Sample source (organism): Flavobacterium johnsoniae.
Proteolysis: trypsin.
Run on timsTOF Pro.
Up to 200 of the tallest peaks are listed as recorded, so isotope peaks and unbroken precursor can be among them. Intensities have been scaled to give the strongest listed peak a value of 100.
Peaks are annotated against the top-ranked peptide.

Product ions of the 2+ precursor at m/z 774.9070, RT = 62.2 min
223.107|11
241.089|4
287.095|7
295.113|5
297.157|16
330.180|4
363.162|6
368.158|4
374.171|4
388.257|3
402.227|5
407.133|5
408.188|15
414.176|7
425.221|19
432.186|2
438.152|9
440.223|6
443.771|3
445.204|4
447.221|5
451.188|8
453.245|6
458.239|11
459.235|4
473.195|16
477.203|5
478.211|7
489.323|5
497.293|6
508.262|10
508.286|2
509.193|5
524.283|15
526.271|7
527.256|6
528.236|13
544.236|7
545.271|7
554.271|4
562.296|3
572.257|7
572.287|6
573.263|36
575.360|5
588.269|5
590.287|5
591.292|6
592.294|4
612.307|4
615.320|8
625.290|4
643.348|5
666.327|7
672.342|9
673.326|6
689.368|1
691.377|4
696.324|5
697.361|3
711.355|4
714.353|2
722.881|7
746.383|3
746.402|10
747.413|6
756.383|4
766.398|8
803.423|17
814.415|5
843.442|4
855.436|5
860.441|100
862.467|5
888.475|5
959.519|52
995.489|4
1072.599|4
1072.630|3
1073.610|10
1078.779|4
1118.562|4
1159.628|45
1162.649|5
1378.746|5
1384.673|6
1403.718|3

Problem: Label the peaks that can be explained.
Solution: 860.44 -> b10 | 959.52 -> y11 | 1159.63 -> y13 | 573.26 -> b6-NH3 | 803.42 -> y9 | 746.40 -> y8 | 672.34 -> b7-NH3 | 766.40 -> prec-NH3++ | 1384.67 -> b16-H2O | 572.29 -> b6-H2O | 747.41 -> y8 isotope | 590.29 -> b6 | 477.20 -> b5 | 1072.60 -> y12 | 746.38 -> b8 | 388.26 -> y4 | 562.30 -> a6 | 689.37 -> b7

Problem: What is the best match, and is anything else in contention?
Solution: NGAFSLVGGGDSVAAVK
How sure: 99%

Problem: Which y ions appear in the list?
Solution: y4, y8, y9, y11, y12 and y13.

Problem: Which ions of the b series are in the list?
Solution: b5, b6, b7, b8 and b10.

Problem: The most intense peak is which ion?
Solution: Assignment for m/z 860.441: b10, i.e. the first 10 residues (NGAFSLVGGG), charge 1+.

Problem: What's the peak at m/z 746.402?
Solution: The signal at m/z 746.402 corresponds to y8, namely the last 8 residues (GDSVAAVK), charge 1+.